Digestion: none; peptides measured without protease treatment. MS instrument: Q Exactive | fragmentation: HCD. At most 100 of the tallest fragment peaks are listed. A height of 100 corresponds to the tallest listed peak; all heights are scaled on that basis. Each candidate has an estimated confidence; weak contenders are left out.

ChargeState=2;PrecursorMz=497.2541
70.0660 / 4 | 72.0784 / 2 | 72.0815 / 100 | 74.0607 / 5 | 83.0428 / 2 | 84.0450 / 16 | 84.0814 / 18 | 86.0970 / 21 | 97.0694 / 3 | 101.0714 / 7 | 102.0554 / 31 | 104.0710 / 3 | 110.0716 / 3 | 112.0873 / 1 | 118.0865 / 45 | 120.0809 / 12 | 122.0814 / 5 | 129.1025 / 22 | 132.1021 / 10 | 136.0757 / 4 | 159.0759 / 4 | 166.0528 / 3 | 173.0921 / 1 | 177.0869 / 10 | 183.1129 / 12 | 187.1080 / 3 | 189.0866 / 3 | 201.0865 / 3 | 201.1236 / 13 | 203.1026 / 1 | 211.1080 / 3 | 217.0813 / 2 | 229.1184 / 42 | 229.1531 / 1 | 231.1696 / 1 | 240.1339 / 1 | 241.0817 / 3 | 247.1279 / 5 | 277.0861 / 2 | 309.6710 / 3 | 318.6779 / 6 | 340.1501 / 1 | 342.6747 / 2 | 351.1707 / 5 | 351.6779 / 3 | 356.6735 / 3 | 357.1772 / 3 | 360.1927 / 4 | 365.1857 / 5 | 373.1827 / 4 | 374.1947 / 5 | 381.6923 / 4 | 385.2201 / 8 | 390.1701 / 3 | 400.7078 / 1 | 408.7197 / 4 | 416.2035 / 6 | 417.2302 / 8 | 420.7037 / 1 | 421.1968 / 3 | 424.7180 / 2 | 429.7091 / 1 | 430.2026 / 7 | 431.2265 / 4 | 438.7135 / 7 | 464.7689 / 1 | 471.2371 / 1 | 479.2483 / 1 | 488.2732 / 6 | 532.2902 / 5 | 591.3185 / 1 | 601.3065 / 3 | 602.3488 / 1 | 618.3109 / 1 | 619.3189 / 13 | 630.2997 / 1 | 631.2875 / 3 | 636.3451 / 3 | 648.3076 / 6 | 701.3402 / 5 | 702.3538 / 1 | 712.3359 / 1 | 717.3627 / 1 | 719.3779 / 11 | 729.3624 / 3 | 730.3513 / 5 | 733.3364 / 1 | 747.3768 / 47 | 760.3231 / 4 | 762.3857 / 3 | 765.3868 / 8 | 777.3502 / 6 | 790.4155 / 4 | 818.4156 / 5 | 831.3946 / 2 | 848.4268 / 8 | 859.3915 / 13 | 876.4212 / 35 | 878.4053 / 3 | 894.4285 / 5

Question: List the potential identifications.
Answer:
- VERFSQEV	near certain, 99%

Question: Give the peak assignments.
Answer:
y1: 118.09
y2: 247.13
y6: 765.39
y7: 894.43
b2: 229.12
b3: 385.22
b4: 532.29
b5: 619.32
b6: 747.38
b6^2: 374.19
b7: 876.42
b7^2: 438.71
y3-18: 357.18
b2-18: 211.11
b5-18: 601.31
b6-18: 729.36
b6-17: 730.35
b6-18^2: 365.19
b7-17: 859.39
b7-18^2: 429.71
b7-17^2: 430.20
a2: 201.12
a6: 719.38
a7: 848.43
imm V: 72.08
imm E-18: 84.05
imm Q: 101.07
imm E: 102.06
imm R-17: 112.09
imm F: 120.08

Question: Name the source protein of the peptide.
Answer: Ribonucleoside-diphosphate reductase subunit M2 B (RRM2B, Q7LG56), residues 108 to 115; the same sequence is also encoded elsewhere (other genes: 1).

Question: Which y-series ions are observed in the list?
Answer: y1, y2, y6 and y7.

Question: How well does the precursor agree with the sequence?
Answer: The calculated m/z equals 497.2536; accordingly, the error equals +0.9 ppm.